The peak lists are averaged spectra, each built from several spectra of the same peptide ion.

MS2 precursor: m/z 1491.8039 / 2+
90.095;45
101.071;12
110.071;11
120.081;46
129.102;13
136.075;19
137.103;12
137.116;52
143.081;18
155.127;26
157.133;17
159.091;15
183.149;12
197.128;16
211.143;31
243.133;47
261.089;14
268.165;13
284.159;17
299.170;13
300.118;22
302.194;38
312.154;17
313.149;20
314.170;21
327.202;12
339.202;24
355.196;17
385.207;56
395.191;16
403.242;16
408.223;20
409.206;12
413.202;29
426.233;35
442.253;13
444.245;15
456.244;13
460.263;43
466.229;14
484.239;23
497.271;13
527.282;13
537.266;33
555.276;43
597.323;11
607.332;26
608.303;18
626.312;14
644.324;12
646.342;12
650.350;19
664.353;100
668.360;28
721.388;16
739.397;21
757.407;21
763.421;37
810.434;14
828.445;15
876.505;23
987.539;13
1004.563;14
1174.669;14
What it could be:
1. AALESTLAAITESLK(+8)EGDAVQLVGFGTFK(+8) [0.98]
Backbone bonds with an ion: 14 of 28
Protein: DNA-binding protein HU-alpha (hupA, P0ACF0)
Peak assignments:
101.07 → Q immonium
120.08 → F immonium
137.12 → y1-H2O
143.08 → b2
155.13 → y1
243.13 → int. LE
299.17 → int. AVQ
302.19 → y2
314.17 → int. ALE
385.21 → b4
403.24 → y3
442.25 → y4-H2O
460.26 → y4
555.28 → b6-H2O
607.33 → y5
646.34 → y6-H2O
664.35 → y6
668.36 → b7-H2O
739.40 → b8-H2O
757.41 → b8
763.42 → y7
810.43 → b9-H2O
828.45 → b9
876.51 → y8
987.54 → y9-NH3
1004.56 → y9
1174.67 → y11

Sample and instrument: The origin of the sample is Escherichia coli. How were the ions fragmented? By HCD.